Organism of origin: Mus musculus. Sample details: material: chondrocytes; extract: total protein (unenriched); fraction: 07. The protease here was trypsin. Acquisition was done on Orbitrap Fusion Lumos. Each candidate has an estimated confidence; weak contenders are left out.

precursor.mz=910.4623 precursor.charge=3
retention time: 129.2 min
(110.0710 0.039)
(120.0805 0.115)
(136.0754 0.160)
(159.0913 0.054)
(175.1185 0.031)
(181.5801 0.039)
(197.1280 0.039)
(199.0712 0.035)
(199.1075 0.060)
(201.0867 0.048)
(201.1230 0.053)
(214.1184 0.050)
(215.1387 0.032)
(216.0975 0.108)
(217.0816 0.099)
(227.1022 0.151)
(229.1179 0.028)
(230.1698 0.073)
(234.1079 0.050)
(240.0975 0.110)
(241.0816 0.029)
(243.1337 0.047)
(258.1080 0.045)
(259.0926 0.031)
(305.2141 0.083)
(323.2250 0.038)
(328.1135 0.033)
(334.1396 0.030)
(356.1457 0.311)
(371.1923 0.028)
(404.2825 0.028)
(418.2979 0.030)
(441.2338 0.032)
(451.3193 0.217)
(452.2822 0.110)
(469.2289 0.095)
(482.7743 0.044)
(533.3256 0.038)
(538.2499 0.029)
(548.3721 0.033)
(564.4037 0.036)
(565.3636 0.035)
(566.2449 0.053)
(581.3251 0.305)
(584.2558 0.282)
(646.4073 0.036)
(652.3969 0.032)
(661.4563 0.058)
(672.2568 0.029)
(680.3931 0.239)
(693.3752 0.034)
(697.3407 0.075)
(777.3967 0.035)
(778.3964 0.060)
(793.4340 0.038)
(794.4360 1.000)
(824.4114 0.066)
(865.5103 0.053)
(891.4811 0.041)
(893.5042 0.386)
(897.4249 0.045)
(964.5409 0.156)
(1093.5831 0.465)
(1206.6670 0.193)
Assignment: (tmtpro)-FEVNVAELPEEIDISTYIEQS - 90%
Modified residues: a TMTpro tag on the N-terminus; Theoretical neutral mass: 2728.3656 Da; Precursor error: -0.2 ppm; Bond coverage: 9 of 20; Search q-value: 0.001; Protein's organism: Mus musculus; Termini: one end was not made by the enzyme; Stretches of unproven order: P9-E19, Q20-S21
Annotated peaks: 234.1079 -> y2; 452.2822 -> b1; 581.3251 -> b2; 680.3931 -> b3; 794.4360 -> b4; 893.5042 -> b5; 964.5409 -> b6; 1093.5831 -> b7; 1206.6670 -> b8; 216.0975 -> y2-H2O; 217.0816 -> y2-NH3; 652.3969 -> a3; 865.5103 -> a5; 199.1075 -> int PE-CO; 201.0867 -> int AE; 201.1230 -> int IS; 214.1184 -> int VN; 215.1387 -> int EL-CO; 227.1022 -> int PE; 229.1179 -> int EV; 240.0975 -> int EQ-H2O; 241.0816 -> int EE-H2O; 243.1337 -> int EL; 258.1080 -> int EQ; 259.0926 -> int EE; 356.1457 -> int PEE; 371.1923 -> int IEQ; 469.2289 -> int ELPE; 584.2558 -> int PEEID; 697.3407 -> int PEEIDI; 120.0805 -> immonium F; 136.0754 -> immonium Y; 305.2141 -> tag ion